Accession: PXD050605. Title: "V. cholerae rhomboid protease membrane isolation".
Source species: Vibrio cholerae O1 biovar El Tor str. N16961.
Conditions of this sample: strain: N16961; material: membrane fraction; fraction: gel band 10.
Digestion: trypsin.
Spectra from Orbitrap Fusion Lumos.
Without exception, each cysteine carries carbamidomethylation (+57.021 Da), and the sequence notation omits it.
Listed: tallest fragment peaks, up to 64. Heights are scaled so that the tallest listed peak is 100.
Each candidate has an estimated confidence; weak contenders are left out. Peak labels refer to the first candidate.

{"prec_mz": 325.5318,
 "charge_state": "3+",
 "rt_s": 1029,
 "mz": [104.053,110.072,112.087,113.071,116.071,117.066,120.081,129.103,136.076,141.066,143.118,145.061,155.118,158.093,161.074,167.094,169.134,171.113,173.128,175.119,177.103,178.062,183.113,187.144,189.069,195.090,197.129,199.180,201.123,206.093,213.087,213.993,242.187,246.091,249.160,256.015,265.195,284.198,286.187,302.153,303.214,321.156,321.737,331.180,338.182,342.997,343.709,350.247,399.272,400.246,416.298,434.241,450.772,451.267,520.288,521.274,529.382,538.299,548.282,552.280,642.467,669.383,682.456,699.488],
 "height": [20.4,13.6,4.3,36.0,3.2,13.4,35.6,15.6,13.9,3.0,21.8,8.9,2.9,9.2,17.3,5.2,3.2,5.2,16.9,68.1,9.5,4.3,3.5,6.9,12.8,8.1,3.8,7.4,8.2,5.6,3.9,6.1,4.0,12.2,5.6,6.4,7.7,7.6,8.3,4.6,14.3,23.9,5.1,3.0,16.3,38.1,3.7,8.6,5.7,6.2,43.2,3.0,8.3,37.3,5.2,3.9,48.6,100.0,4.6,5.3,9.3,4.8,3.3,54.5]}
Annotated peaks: {"y(1) +R": 175.12, "y(2) +K": 303.21, "y(3) +L": 416.30, "y(4) +I": 529.38, "y(4) 2+": 265.20, "y(5) +L": 642.47, "y(5) 2+": 321.74, "y(6) +G": 699.49, "y(6) 2+": 350.25, "b(2) +SG": 145.06, "y(1)-NH3": 158.09, "y(2)-NH3": 286.19, "y(3)-NH3": 399.27, "y(6)-NH3": 682.46, "a(2)": 117.07, "internal GMG": 246.09, "internal GLI": 284.20, "internal MGL": 302.15, "imm(M)": 104.05, "imm(R-NH3)": 112.09}
Candidate: SGMGLILKR
How sure: 0.99
Mods: none
Matched intensity: 39%
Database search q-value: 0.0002
From protein: ParA family protein (VC_2061, Q9KQD9)
Residues: 105-113
Observed mass: 973.574 Da